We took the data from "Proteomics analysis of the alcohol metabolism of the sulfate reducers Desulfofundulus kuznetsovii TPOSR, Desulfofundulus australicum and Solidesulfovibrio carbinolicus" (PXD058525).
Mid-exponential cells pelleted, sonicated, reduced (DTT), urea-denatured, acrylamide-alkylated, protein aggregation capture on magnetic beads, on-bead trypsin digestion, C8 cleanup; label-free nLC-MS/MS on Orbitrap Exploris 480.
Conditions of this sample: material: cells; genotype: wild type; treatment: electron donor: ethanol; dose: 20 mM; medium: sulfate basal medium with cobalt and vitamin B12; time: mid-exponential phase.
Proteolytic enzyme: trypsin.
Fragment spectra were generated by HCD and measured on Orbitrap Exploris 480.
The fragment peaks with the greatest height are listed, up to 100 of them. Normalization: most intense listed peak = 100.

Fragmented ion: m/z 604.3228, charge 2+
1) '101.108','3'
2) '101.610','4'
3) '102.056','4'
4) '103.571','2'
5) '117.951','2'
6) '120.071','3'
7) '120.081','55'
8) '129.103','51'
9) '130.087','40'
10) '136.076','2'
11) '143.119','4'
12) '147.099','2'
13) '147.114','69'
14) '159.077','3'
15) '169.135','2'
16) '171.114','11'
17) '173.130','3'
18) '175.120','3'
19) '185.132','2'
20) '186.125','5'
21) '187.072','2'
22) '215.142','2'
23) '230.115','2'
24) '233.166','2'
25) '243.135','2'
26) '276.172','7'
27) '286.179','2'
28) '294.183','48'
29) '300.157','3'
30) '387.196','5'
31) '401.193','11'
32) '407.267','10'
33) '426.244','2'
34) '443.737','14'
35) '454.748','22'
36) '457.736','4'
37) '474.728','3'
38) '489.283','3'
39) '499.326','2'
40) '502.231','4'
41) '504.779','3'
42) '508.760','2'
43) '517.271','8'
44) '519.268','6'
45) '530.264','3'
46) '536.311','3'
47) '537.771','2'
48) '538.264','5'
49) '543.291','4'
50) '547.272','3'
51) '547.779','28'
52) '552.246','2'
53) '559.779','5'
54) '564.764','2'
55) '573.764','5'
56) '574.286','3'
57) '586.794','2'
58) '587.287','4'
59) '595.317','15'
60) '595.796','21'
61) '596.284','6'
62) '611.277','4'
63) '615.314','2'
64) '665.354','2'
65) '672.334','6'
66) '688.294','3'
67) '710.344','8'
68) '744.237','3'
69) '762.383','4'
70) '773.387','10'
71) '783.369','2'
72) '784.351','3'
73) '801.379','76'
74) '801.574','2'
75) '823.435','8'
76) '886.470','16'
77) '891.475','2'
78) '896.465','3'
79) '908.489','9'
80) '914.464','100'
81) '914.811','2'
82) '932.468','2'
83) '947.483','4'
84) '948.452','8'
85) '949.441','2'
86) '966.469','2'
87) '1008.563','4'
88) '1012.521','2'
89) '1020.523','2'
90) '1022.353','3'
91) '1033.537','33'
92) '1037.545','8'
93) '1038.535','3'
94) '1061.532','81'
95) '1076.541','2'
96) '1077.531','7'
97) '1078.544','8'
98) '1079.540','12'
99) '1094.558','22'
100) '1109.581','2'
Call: LGESREELFK - very strong
Mods: none; Calculated mass: 1206.6245 Da; Precursor mass error: +5.5 ppm; Bond coverage: 8 of 9; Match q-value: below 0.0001
Fragment assignments:
- b8, 914.464
- b9, 1061.532
- b7, 801.379
- y1, 147.114
- Imm-F, 120.081
- y1-H2O, 129.103
- y2, 294.183
- y1-NH3, 130.087
- a9, 1033.537
- y9^2, 547.779
- y9, 1094.558
- y7^2, 454.748
- a8, 886.470
- prec-H2O^2, 595.317
- b7^2, 401.193
- b2, 171.114
- y3, 407.267
- a7, 773.387
- y7, 908.489
- y2-H2O, 276.172
- y9-NH3, 1077.531
- b6, 672.334
- y8^2, 519.268
- Imm-E, 102.056
- b5, 543.291
- int(ESRE), 502.231
- a2, 143.119
- b8^2, 457.736
- int(GE-CO), 159.077
- y4, 536.311
- Imm-K, 101.108
- b3, 300.157
- b7-NH3, 784.351
- y5, 665.354
- y9-H2O, 1076.541
- int(EL), 243.135
- int(GE), 187.072
- b7-H2O, 783.369
- int(EL-CO), 215.142